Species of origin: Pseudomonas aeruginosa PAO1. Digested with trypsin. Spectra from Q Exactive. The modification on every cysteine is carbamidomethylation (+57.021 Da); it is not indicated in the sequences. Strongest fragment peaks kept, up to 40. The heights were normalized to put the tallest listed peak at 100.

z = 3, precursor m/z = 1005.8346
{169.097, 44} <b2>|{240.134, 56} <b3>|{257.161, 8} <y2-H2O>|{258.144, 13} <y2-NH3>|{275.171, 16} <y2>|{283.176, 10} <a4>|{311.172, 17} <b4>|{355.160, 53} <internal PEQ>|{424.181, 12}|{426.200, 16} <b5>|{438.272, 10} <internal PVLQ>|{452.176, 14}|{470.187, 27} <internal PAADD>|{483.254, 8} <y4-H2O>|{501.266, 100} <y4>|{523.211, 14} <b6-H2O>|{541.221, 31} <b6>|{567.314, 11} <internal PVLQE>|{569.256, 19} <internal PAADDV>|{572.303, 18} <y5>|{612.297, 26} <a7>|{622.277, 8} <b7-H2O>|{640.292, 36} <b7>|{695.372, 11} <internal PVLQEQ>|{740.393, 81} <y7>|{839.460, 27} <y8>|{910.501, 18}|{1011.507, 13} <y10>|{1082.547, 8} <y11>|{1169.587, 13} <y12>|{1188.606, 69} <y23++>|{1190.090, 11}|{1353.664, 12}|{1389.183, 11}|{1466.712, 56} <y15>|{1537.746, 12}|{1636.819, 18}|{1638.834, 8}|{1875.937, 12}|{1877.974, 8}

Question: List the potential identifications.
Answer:
1. APAADDVPVLQEQSKPAESAGDVPAAPEQK (0.99)

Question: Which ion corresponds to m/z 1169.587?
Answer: The signal at m/z 1169.587 is annotated y12: the last 12 residues (SAGDVPAAPEQK), charge 1+.

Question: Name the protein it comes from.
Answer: Protein-export membrane protein SecG (secG, Q9HV52), residues 100 to 129.

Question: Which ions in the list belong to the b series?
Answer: b2, b3, b4, b5, b6 and b7.